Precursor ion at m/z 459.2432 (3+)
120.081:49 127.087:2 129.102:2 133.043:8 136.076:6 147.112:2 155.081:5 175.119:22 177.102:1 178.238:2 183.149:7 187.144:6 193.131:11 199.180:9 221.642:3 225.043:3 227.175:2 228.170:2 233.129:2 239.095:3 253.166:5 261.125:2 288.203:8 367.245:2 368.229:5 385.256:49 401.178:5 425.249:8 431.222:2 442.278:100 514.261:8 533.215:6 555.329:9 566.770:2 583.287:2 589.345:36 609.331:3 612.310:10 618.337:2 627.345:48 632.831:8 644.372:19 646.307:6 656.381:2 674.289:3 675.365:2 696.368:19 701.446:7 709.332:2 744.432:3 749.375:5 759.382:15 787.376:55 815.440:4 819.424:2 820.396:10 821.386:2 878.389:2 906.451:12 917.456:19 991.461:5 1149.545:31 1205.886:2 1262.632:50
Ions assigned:
imm F: 120.08
GP-CO internal: 127.09
imm C(cam): 133.04
GP internal: 155.08
y1+: 175.12
y3++: 193.13
a2+: 199.18
y4++: 221.64
b2+: 227.18
y2+: 288.20
y3-H2O+: 367.25
y3-NH3+: 368.23
y3+: 385.26
RED internal: 401.18
y4-NH3+: 425.25
y4+: 442.28
LRED internal: 514.26
y5+: 589.35
b5-H2O+: 609.33
b5+: 627.35
y6+: 749.38
a6+: 759.38
b6+: 787.38
b8+: 991.46
y9+: 1149.55
y10+: 1262.63
Peptide: LLREDC[Carbamidomethyl]FGPIR
Chance of being right: 0.60
Other possibilities: LLREDC[Carbamidomethyl]FGPLR (0.35)

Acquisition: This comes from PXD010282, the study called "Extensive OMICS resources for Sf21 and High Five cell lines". Organisms in this study: Spodoptera frugiperda and Trichoplusia ni. Recorded for this sample: strain: High Five; material: cells; extract: tryptic peptides, high pH reversed-phase prefractionated; method: MaxQuant Andromeda peak list, HCD FTMS. The enzyme used for digestion was trypsin. Fragment peaks have been charge-reduced to 1+ wherever their charge could be determined.